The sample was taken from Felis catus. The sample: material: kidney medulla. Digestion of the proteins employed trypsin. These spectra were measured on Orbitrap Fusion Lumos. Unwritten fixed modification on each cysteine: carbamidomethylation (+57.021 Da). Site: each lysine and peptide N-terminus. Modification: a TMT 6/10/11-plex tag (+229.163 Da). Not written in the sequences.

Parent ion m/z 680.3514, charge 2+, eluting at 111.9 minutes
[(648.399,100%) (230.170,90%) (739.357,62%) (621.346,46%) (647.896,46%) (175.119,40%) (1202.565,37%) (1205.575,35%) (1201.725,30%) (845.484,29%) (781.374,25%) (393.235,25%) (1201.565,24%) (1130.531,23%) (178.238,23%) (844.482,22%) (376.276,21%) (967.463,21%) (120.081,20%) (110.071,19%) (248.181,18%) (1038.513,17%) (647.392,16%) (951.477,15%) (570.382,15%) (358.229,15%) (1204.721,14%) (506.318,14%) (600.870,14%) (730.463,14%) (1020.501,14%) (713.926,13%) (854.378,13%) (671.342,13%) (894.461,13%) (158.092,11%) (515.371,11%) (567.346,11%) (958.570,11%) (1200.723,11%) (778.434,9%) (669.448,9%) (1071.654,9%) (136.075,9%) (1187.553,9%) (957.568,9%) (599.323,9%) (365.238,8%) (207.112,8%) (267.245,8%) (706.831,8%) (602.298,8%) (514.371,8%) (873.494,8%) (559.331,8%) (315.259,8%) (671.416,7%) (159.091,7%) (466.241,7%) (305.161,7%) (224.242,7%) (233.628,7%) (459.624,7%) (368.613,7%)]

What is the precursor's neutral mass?
Take the m/z, subtract 1.00728, multiply what remains by 2, and you get 1358.688 Da.

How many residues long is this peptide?
9 residues long.

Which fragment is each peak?
cleaved tag 230.170 | y6 739.357 | b3 621.346 | y1 175.119 | b4 781.374 | b1 393.235 | y8 967.463 | imm F 120.081 | b7 1038.513 | b6 951.477 | b2 506.318 | b7-H2O 1020.501 | y7 854.378 | parent-H2O^2+ 671.342 | b5 894.461 | y1-NH3 158.092 | imm Y 136.075 | a1 365.238 | y4 466.241 | y2-NH3 305.161

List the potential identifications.
YLDCLGSFR
Estimated probability: 0.99

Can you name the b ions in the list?
b1, b2, b3, b4, b5, b6 and b7.

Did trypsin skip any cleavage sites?
No, none.

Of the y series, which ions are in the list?
y1, y4, y6, y7 and y8.